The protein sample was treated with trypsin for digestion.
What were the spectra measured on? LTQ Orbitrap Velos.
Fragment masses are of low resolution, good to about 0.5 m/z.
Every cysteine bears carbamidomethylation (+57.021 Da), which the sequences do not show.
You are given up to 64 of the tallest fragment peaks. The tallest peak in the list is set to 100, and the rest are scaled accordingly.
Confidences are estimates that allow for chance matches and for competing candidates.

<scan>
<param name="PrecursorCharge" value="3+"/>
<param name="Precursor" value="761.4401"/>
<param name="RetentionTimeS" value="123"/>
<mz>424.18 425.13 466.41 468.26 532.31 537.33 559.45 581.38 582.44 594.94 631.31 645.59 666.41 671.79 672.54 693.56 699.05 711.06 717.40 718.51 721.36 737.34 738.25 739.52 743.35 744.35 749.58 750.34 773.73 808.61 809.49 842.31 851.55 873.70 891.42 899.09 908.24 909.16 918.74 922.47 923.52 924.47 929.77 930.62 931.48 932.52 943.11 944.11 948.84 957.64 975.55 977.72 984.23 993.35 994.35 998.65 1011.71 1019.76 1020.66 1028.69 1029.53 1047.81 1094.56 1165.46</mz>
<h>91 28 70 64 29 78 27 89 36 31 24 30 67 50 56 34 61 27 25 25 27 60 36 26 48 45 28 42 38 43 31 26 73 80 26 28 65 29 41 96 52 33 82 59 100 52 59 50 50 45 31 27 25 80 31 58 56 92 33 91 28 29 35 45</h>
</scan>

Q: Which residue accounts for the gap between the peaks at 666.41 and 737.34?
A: The gap equals 70.93 and corresponds to alanine (A), which has a residue mass of 71.04.

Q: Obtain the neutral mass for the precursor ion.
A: Neutral mass = 3 × (m/z − 1.00728) = 2281.298 Da.

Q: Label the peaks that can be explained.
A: y3 424.18; y3 iso1 425.13; b5 468.26; y4 537.33; b12++ 559.45; b6 581.38; b6 iso1 582.44; b13++ 594.94; b14++ 645.59; y5 666.41; y14++ 711.06; y6 737.34; y6 iso1 738.25; b8 749.58; b17++ 773.73; y17++ 851.55; b19++ 873.70; y18-H2O++ 899.09; y18++ 908.24; y8 922.47; y8 iso1 923.52; y19++ or b10-H2O 957.64; b10 975.55; y20-H2O++ 984.23; y9 or y20++ 993.35; b21++ 1011.71; y21++ 1028.69; y10 1094.56; y11 1165.46

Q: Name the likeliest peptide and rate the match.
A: ILAAVIPALLAAATANAAEIYNK
Posterior probability: 0.99
Next best: n/a

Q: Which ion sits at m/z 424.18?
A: What appears at m/z 424.18 is y3, namely the last 3 residues (YNK), charge 1+.

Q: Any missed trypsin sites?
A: None.